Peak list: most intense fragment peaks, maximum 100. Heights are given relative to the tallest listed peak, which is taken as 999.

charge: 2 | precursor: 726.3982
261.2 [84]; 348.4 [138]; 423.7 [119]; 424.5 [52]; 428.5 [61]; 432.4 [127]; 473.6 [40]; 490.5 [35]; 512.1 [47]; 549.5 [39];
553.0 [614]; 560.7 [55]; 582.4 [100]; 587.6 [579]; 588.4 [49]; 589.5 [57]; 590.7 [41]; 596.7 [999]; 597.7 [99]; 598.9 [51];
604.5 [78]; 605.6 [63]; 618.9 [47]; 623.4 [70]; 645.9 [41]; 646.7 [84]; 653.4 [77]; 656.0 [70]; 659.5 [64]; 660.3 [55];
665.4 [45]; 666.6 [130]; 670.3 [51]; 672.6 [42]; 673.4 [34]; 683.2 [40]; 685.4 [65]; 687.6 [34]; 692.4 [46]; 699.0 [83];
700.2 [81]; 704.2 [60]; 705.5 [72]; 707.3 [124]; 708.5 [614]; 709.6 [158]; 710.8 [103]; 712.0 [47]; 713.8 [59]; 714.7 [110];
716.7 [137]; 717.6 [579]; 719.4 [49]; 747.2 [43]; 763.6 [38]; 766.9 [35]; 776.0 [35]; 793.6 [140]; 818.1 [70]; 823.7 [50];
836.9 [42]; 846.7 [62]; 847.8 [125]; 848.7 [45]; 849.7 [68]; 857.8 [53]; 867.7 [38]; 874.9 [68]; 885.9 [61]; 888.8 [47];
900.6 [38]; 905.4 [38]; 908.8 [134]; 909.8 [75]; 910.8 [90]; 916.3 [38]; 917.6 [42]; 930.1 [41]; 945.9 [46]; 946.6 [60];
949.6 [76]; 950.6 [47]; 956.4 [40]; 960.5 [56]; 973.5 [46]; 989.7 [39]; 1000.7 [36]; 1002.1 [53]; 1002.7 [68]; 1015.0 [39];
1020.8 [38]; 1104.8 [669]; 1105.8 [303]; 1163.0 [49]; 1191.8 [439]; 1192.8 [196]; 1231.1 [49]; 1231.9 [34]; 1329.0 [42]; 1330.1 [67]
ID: FLSPVDFTLGTVR, 95%
Mods: none
Calculated monoisotopic mass: 1450.7820 Da
Mass error: -0.1 ppm
Backbone bonds with an ion: 6 of 12
Identified fragments:
- b_2, 261.2
- b_3, 348.4
- y_4, 432.4
- y_10(2+), 553.0
- y_11-H2O(2+), 587.6
- y_11(2+), 596.7
- y_6, 646.7
- b_6, 659.5
- prec-H2O(2+), 717.6
- y_7, 793.6
- y_8, 908.8
- y_8 13C, 909.8
- y_9-H2O, 989.7
- b_9-H2O, 1002.7
- b_9, 1020.8
- y_10, 1104.8
- y_10 13C, 1105.8
- y_11, 1191.8
- y_11 13C, 1192.8

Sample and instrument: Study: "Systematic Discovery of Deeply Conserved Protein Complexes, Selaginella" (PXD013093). The sample under study is from Selaginella moellendorffii. Co-fractionation mass spectrometry of a native protein extract from the spike moss Selaginella moellendorffii to discover conserved protein complexes. One extract from green tissue was separated by size exclusion chromatography and by a triple-column ion exchange series, and each fraction was analysed by LC-MS/MS. Experimental condition: run type: fraction series; material: green tissue; extract: native protein extract, size exclusion chromatography; fraction: SEC fraction 03. Proteolytic enzyme: trypsin. For these measurements the instrument was Orbitrap Fusion Lumos. Fragment m/z values are accurate only to about 0.5.